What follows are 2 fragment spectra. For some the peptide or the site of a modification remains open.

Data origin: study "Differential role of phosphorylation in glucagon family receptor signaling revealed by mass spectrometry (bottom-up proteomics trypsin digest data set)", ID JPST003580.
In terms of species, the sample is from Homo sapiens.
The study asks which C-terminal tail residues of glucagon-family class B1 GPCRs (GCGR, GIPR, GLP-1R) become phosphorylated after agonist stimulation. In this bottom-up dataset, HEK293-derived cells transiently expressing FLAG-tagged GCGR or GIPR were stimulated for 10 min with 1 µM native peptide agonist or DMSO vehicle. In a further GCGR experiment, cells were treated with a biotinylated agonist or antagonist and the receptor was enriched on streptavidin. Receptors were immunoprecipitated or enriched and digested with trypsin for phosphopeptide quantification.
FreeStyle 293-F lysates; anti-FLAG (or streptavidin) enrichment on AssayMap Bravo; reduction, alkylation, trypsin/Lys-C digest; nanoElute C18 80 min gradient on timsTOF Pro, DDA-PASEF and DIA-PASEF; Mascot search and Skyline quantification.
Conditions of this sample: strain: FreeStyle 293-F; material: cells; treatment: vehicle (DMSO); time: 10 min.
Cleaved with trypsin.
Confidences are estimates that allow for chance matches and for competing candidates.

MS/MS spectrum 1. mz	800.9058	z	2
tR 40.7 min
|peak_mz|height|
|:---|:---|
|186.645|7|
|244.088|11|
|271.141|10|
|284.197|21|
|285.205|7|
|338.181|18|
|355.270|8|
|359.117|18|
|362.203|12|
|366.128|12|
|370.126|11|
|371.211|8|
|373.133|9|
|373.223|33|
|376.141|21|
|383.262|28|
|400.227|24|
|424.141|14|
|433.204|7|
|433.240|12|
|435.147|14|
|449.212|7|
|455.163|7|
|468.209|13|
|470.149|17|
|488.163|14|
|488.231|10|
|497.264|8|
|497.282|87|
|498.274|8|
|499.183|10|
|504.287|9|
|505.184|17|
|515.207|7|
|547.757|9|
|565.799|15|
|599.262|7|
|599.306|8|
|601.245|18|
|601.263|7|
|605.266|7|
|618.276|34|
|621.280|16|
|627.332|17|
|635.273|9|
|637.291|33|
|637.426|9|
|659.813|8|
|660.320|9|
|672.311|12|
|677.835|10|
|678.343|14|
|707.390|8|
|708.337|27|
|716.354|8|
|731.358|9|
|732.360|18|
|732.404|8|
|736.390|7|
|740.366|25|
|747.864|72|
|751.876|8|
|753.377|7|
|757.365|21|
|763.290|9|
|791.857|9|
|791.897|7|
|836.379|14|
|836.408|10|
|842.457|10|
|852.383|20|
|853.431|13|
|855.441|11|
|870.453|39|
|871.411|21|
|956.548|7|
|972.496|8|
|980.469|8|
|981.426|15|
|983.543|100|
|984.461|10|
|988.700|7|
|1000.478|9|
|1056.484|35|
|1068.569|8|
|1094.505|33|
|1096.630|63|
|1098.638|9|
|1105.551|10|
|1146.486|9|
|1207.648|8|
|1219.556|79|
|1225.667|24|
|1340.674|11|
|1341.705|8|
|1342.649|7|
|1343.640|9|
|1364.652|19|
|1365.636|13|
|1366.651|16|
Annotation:
244.088 → y2-NH3
359.117 → y3-NH3
373.133 → EDQ internal
376.141 → y3
488.163 → y4-NH3
505.184 → y4
601.245 → y5-NH3
618.276 → y5
731.358 → y6
757.365 → b6
791.897 → parent-H2O++
842.457 → a7
853.431 → b7-NH3
870.453 → b7
972.496 → y8
983.543 → b8
1096.630 → b9
1207.648 → b10-H2O
1225.667 → b10
1340.674 → b11
Candidates, best first: {"KLEEEQIILEDQN": 0.99}
PTMs: none; Precursor mass error: -1.3 ppm; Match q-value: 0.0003; Taxon: Homo sapiens; Stretches of unproven order: K1-E5, Q12-N13

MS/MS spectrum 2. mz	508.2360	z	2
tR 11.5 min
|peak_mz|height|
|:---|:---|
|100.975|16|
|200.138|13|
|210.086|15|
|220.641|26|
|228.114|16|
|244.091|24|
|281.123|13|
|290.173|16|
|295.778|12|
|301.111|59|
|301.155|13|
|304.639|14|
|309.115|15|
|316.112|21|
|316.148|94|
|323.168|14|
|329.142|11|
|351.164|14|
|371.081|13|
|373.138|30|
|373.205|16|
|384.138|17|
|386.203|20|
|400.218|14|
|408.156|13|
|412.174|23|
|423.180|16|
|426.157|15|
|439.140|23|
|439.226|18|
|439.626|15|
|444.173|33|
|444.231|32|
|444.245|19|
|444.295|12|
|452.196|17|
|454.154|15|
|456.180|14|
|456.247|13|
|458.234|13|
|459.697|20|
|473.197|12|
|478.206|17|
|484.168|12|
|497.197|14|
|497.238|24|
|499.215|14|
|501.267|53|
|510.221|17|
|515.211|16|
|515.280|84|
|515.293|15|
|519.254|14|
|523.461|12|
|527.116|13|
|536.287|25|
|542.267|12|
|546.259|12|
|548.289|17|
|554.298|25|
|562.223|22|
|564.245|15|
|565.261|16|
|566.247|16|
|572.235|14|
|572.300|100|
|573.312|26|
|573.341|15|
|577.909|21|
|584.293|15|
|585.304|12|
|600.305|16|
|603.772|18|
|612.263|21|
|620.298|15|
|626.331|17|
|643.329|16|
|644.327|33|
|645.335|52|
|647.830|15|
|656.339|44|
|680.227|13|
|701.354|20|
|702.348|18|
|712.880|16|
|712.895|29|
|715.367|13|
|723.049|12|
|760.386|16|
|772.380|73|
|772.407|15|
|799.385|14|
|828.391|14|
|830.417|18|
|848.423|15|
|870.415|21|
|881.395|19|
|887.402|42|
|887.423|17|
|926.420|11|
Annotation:
244.091 → b2
301.111 → b3
316.148 → y3
329.142 → GAEA internal
400.218 → AEAK internal
444.245 → y4
515.280 → y5
572.235 → b6
644.327 → y6
715.367 → y7
772.380 → y8
887.402 → y9
Candidates, best first: {"(cam)-ADGAEAKPAE": 0.70, "AD(cam)GAEAKPAE": 0.15}
The fragments leave the site open.
Taxon: Homo sapiens